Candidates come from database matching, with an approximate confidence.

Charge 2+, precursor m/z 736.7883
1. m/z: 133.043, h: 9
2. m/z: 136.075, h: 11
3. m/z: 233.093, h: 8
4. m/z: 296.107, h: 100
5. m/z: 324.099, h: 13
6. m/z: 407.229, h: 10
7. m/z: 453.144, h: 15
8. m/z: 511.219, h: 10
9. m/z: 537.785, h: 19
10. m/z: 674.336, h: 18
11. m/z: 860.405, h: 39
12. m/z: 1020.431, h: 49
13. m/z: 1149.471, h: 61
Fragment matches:
m/z 296.107: a2
m/z 1149.471: y10
m/z 1020.431: y9
m/z 860.405: y8
m/z 674.336: y6
m/z 453.144: b3
m/z 324.099: b2
m/z 136.075: immonium Y
m/z 133.043: a1
What it could be:
1. C[Carbamidomethyl]YEC[Carbamidomethyl]GESGHFAR | probable
Mods: carbamidomethylation on C1 and carbamidomethylation on C4; Molecular formula: C60H85N19O21S2; Theoretical neutral mass: 1471.5609 Da; Error: +0.8 ppm; Order taken from the database: C1-Y2, G5-E6, S7-R12

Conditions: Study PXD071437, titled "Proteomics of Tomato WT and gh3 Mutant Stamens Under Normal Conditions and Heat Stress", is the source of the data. Sample origin: Solanum lycopersicum. Sample conditions: strain: Micro-Tom; material: stamens from 10 mm floral buds. Protein digestion was performed with trypsin. Acquired on Q Exactive.